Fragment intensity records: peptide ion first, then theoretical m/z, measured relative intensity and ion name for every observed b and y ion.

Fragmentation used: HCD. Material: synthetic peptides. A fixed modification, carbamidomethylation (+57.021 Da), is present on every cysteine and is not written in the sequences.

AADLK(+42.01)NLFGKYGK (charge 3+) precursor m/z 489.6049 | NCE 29
143.081 ... 46% (b2)
147.113 ... 23% (y1)
204.134 ... 14% (y2)
258.108 ... 19% (b3)
350.195 ... 5% (y6 2+)
367.198 ... 22% (y3)
463.758 ... 16% (y8 2+)
548.811 ... 43% (y9 2+)
552.314 ... 40% (y5)
605.353 ... 26% (y10 2+)
662.867 ... 100% (y11 2+)
698.385 ... 46% (y12 2+)
699.382 ... 57% (y6)
812.466 ... 21% (y7)
926.509 ... 33% (y8)
1096.615 ... 5% (y9)

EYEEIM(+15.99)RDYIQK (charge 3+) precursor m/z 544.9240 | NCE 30
147.113 ... 24% (y1)
275.171 ... 17% (y2)
293.113 ... 7% (b2)
388.255 ... 8% (y3)
411.727 ... 22% (y6 2+)
485.245 ... 55% (y7 2+)
541.787 ... 77% (y8 2+)
551.319 ... 12% (y4)
606.308 ... 96% (y9 2+)
664.282 ... 4% (b5)
666.346 ... 5% (y5)
670.829 ... 100% (y10 2+)
752.361 ... 12% (y11 2+)
969.482 ... 1% (y7)

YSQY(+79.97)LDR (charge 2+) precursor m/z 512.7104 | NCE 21
175.119 ... 16% (y1)
251.103 ... 56% (b2)
290.146 ... 16% (y2)
387.663 ... 94% (y5 2+)
403.230 ... 19% (y3)
431.179 ... 76% (y6 2+)
622.191 ... 13% (b4)
646.260 ... 73% (y4)
735.275 ... 5% (b5)
774.318 ... 90% (y5)
850.302 ... 9% (b6)
861.350 ... 100% (y6)

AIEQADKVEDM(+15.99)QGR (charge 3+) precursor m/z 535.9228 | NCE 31
175.119 ... 15% (y1)
185.128 ... 48% (b2)
232.140 ... 7% (y2)
254.121 ... 4% (y4 2+)
311.634 ... 2% (y5 2+)
314.171 ... 5% (b3)
360.199 ... 7% (y3)
442.230 ... 2% (b4)
489.737 ... 14% (y8 2+)
507.234 ... 27% (y4)
513.267 ... 5% (b5)
547.251 ... 18% (y9 2+)
550.267 ... 11% (b10 2+)
582.769 ... 52% (y10 2+)
622.261 ... 18% (y5)
646.799 ... 27% (y11 2+)
711.320 ... 100% (y12 2+)
751.304 ... 32% (y6)
767.862 ... 7% (y13 2+)
850.372 ... 23% (y7)
855.457 ... 4% (b8)
978.467 ... 4% (y8)
1093.494 ... 5% (y9)
1164.531 ... 7% (y10)

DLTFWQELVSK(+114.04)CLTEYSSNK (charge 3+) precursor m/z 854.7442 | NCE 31
147.113 ... 8% (y1)
229.118 ... 100% (b2)
261.156 ... 17% (y2)
330.166 ... 86% (b3)
348.188 ... 26% (y3)
435.220 ... 52% (y4)
477.234 ... 13% (b4)
598.283 ... 56% (y5)
663.314 ... 10% (b5)
672.317 ... 26% (y10 2+)
715.833 ... 44% (y11 2+)
727.326 ... 41% (y6)
765.367 ... 20% (y12 2+)
821.909 ... 18% (y13 2+)
828.373 ... 79% (y7)
886.430 ... 33% (y14 2+)
920.415 ... 12% (b7)
941.457 ... 58% (y8)
950.459 ... 23% (y15 2+)
1043.499 ... 83% (y16 2+)
1101.488 ... 69% (y9)
1117.033 ... 19% (y17 2+)
1167.557 ... 19% (y18 2+)
1343.626 ... 15% (y10)
1430.658 ... 49% (y11)

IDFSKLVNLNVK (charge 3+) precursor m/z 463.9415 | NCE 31
147.113 ... 23% (y1)
229.118 ... 43% (b2)
246.181 ... 22% (y2)
360.224 ... 41% (y3)
376.187 ... 7% (b3)
463.219 ... 4% (b4)
464.303 ... 19% (y8 2+)
473.308 ... 100% (y4)
507.819 ... 23% (y9 2+)
581.353 ... 16% (y10 2+)
587.351 ... 9% (y5)
591.314 ... 5% (b5)
638.867 ... 15% (y11 2+)
704.398 ... 3% (b6)
799.504 ... 8% (y7)
917.509 ... 3% (b8)
927.599 ... 8% (y8)
1014.631 ... 12% (y9)

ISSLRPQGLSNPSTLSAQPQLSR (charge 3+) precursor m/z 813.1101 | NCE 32
175.119 ... 6% (y1)
201.123 ... 8% (b2)
262.151 ... 10% (y2)
300.677 ... 10% (y5 2+)
375.235 ... 7% (y3)
400.225 ... 1% (y7 2+)
420.240 ... 2% (b8 2+)
476.782 ... 5% (b9 2+)
500.283 ... 1% (y9 2+)
503.294 ... 5% (y4)
520.298 ... 3% (b10 2+)
557.341 ... 16% (b5)
577.320 ... 12% (b11 2+)
600.346 ... 100% (y5)
625.846 ... 6% (b12 2+)
642.849 ... 10% (y12 2+)
669.362 ... 4% (b13 2+)
719.886 ... 3% (b14 2+)
728.405 ... 33% (y6)
776.428 ... 2% (b15 2+)
782.452 ... 6% (b7)
799.442 ... 43% (y7)
819.944 ... 2% (b16 2+)
839.473 ... 10% (b8)
886.474 ... 83% (y8)
952.557 ... 14% (b9)
999.558 ... 30% (y9)
1039.589 ... 13% (b10)
1100.606 ... 24% (y10)
1119.104 ... 1% (y21 2+)
1153.632 ... 56% (b11)
1162.620 ... 3% (y22 2+)
1187.638 ... 9% (y11)
1284.691 ... 12% (y12)
1337.717 ... 3% (b13)
1438.765 ... 3% (b14)
1551.849 ... 2% (b15)

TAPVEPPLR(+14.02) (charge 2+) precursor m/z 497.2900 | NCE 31
173.092 ... 9% (b2)
189.135 ... 6% (y1)
248.666 ... 5% (y4 2+)
270.145 ... 2% (b3)
399.271 ... 4% (y3)
411.248 ... 62% (y7 2+)
446.766 ... 2% (y8 2+)
496.324 ... 100% (y4)
625.367 ... 70% (y5)
724.435 ... 27% (y6)
821.488 ... 28% (y7)

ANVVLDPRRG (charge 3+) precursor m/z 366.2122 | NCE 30
186.087 ... 11% (b2)
243.151 ... 100% (y4 2+)
285.156 ... 4% (b3)
357.206 ... 6% (y6 2+)
406.741 ... 12% (y7 2+)
456.275 ... 11% (y8 2+)
485.294 ... 4% (y4)
513.296 ... 4% (y9 2+)

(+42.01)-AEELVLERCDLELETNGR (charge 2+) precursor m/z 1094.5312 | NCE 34
175.119 ... 61% (y1)
232.140 ... 12% (y2)
243.098 ... 28% (b2)
346.183 ... 6% (y3)
372.140 ... 100% (b3)
447.231 ... 45% (y4)
485.224 ... 73% (b4)
576.274 ... 8% (y5)
584.293 ... 32% (b5)
681.825 ... 48% (y11 2+)
689.358 ... 38% (y6)
818.400 ... 9% (y7)
908.965 ... 38% (y15 2+)
931.484 ... 89% (y8)
973.486 ... 25% (y16 2+)
982.520 ... 10% (b8)
1046.511 ... 6% (y9)
1206.542 ... 14% (y10)
1257.578 ... 59% (b10)
1499.705 ... 20% (b12)
1612.789 ... 8% (b13)

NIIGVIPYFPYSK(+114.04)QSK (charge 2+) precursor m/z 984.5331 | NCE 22
147.113 ... 2% (y1)
228.134 ... 6% (b2)
341.218 ... 7% (b3)
398.240 ... 10% (b4)
497.308 ... 34% (b5)
610.392 ... 34% (b6)
679.841 ... 5% (y10 2+)
736.383 ... 3% (y11 2+)
814.428 ... 6% (y13 2+)
870.970 ... 13% (y14 2+)
951.489 ... 11% (y7)
1017.577 ... 4% (b9)
1098.558 ... 3% (y8)
1261.621 ... 4% (y9)
1358.674 ... 100% (y10)
1471.758 ... 16% (y11)
1627.848 ... 5% (y13)